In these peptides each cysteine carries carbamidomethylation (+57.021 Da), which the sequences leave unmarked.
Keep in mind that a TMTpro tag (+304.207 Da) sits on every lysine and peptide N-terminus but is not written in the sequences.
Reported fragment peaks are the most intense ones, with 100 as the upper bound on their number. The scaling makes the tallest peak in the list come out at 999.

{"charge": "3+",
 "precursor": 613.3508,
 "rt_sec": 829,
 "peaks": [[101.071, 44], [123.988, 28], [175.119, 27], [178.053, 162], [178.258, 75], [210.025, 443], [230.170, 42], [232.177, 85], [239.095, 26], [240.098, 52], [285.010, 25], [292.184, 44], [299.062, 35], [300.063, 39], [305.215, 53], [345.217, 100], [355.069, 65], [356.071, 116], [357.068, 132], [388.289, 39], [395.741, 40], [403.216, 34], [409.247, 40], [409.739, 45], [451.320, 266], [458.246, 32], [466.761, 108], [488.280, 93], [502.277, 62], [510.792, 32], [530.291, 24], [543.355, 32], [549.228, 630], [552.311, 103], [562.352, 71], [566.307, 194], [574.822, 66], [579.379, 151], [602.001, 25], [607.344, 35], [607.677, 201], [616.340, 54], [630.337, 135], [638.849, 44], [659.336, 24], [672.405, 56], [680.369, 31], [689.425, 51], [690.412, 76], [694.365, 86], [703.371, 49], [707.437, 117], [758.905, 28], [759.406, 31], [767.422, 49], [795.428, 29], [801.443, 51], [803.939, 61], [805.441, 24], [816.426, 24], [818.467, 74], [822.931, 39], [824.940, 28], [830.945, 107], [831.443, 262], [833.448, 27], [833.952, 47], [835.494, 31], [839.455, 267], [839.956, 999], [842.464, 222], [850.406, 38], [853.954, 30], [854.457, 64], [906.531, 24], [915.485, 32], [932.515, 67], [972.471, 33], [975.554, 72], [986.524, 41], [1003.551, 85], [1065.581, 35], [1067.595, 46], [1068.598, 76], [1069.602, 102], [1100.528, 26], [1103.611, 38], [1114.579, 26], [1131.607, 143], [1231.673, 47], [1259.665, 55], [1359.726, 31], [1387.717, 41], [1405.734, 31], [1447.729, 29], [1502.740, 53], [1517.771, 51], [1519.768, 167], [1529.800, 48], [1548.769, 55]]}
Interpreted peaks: 101.071 imm(Q) | 305.215 intact tag | 345.217 b3++ | 409.739 b4++ | 451.320 y1 | 458.246 b5-NH3++ | 466.761 b5++ | 502.277 b6++ | 510.792 y6++ | 543.355 b2-NH3 | 562.352 y2-NH3 | 566.307 b7++ | 579.379 y2 | 607.344 p-H2O+++ | 607.677 p-NH3+++ | 630.337 b8++ | 672.405 b3-NH3 | 680.369 y9-H2O++ | 689.425 b3 | 690.412 y3-NH3 | 694.365 b9++ | 707.437 y3 | 801.443 b4-NH3 | 818.467 b4 | 835.494 y4 | 906.531 y5 | 915.485 b5-NH3 | 932.515 b5 | 975.554 a6 | 986.524 b6-NH3 | 1003.551 b6 | 1103.611 a7 | 1114.579 b7-NH3 | 1131.607 b7 | 1231.673 a8 | 1259.665 b8 | 1359.726 y9-H2O | 1387.717 b9
Proposed sequence: RVEENAQQQK (almost certain, 99%)
PTMs: only the fixed ones; Cleavages seen: 7 of 9; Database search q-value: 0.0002; Protein: Desmoplakin (Dsp, E9Q557); Location: 1437-1446; Species: Mus musculus; Observed mass: 1837.031 Da

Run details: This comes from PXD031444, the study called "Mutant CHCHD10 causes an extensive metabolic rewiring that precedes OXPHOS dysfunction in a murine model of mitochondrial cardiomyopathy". Sample origin: Mus musculus. Sample conditions: material: heart. The digestion used trypsin. Setup: Orbitrap Fusion Lumos, HCD.